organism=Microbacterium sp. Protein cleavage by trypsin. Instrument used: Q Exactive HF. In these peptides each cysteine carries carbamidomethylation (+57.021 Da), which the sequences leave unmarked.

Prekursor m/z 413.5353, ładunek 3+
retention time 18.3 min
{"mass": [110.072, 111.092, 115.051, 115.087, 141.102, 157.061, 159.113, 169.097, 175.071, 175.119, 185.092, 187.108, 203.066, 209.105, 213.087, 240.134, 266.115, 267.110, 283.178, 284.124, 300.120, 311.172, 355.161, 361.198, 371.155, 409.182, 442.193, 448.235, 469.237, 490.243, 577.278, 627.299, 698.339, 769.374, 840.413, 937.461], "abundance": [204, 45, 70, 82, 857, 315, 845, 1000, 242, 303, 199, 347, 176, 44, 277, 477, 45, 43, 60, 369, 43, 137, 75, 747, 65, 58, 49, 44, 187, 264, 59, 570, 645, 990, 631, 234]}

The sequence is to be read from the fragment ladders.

Precursor record: m/z 413.5353 | charge 3+ | neutral mass 1237.584 Da.

Start at 19.018 (water plus a proton) and follow the y series from the C-terminus:
y1 175.119: +156.101 = R
y2 361.198: +186.079 = W
y3 490.243: +129.045 = E
y4 627.299: +137.056 = H
y5 698.339: +71.040 = A
y6 769.374: +71.035 = A
y7 840.413: +71.039 = A
y8 937.461: +97.048 = P
How far from the last y ion to MH+? 301.13 = a gap, left open

Putting the steps together: [301.13]PAAAHEWR. This is not a full sequence.

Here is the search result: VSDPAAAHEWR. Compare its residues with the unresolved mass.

- VSD: calculated 301.127, observed 301.13
Calculated mass 1237.584 Da; observed 1237.584 Da.

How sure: near certain
Interpreted peaks:
* 110.072 = imm. H
* 159.113 = a2
* 169.097 = b2-H2O
* 175.071 = int SD-CO
* 175.119 = y1
* 185.092 = int DP-CO
* 187.108 = b2
* 203.066 = int SD
* 209.105 = int AH
* 213.087 = int DP
* 240.134 = int PAA
* 267.110 = int HE
* 284.124 = b3-H2O
* 300.120 = int SDP
* 311.172 = int PAAA
* 355.161 = int DPAA
* 361.198 = y2
* 371.155 = int SDPA
* 409.182 = int AAHE
* 469.237 = y8²⁺
* 490.243 = y3
* 627.299 = y4
* 698.339 = y5
* 769.374 = y6
* 840.413 = y7
* 937.461 = y8